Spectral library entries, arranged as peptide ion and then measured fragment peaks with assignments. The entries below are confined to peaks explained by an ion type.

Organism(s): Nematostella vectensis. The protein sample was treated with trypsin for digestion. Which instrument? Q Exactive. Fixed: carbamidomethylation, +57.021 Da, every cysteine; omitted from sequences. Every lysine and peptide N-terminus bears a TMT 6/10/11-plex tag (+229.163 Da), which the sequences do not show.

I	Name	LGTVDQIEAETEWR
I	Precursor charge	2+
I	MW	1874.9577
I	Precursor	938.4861
Ion m/z  rel_int  Annotation
158.09  11  y1-NH3
175.12  46  y1
230.17  100  whole tag
315.26  33  a1
343.25  41  b1
344.17  19  y2-NH3
361.20  68  y2
400.27  14  b2
473.33  12  a3
501.32  20  b3
591.29  25  y4
600.39  14  b4
715.41  58  b5
791.37  31  y6
843.47  32  b6
956.56  19  b7
1033.49  8  y8
1085.60  26  b8
1143.54  12  y9-H2O
1156.63  10  b9
1161.55  54  y9
1276.58  18  y10
1285.68  14  b10
1375.64  12  y11
1476.68  11  y12
1515.76  16  b12
1533.71  45  y13
How sure: 99%